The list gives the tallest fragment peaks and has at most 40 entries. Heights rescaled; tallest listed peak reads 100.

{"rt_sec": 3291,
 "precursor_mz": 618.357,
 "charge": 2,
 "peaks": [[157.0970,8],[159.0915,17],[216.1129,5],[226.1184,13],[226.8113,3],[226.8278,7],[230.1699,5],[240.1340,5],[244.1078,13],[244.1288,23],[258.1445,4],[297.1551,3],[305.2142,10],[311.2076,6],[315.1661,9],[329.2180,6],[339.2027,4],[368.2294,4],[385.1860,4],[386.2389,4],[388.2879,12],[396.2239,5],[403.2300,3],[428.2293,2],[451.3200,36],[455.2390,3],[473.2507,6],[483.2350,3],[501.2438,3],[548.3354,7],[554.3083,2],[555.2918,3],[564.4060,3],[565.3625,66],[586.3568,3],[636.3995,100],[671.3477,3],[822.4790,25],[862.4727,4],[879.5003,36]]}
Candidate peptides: {"VGSLGWANK[+304.2071]": 0.99}
Formula: C50[13C]7H91N13[15N]2O15 | Theoretical neutral mass: 1234.6995 Da | Share of listed intensity explained: 83% | Bond coverage: 7 of 8 | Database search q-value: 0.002 | Order not shown by the fragments: V1-G2
Peak annotations:
157.0970 → b(2)
159.0915 → imm. W
216.1129 → int GW-28
226.1184 → b(3)-18
240.1340 → int GSL-18
244.1078 → int GW
244.1288 → b(3)
258.1445 → int GSL
305.2142 → intact tag
315.1661 → int GSLG
339.2027 → b(4)-18
396.2239 → b(5)-18
403.2300 → y(4)-17^2
428.2293 → int LGWA
451.3200 → y(1)
548.3354 → y(2)-17
565.3625 → y(2)
636.3995 → y(3)
671.3477 → b(7)
822.4790 → y(4)
862.4727 → y(5)-17
879.5003 → y(5)

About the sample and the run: The proteins underwent trypsin digestion. For these measurements the instrument was Orbitrap Fusion Lumos.